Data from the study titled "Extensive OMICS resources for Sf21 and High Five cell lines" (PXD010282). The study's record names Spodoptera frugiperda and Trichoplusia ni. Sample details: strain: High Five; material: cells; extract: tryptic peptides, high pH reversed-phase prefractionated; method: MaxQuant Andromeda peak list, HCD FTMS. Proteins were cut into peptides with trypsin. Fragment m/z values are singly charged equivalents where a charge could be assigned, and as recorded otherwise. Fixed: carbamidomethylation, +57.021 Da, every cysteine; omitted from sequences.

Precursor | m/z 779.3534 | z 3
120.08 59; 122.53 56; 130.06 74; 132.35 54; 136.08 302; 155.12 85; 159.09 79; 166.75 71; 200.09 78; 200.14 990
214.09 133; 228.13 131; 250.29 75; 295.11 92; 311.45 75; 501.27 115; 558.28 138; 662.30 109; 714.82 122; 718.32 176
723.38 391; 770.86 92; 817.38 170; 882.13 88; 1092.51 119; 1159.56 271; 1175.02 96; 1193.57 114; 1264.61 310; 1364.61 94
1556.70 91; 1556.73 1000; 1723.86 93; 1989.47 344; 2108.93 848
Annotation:
mz,ion
120.08,immonium F
136.08,immonium Y
200.14,a2+
228.13,b2+
501.27,y4+
558.28,y5+
718.32,y6+
817.38,y7+
1159.56,y10+
2108.93,y17+
Possible sequences:
1) NLYENFCHVNLDVCGPQEK: probable
Mods: only the fixed ones | Monoisotopic mass: 2335.0362 Da | Backbone bonds with an ion: 6 of 18 | Residues the ladder does not order: N1-L2, Y3-V9, N10-D12, P16-K19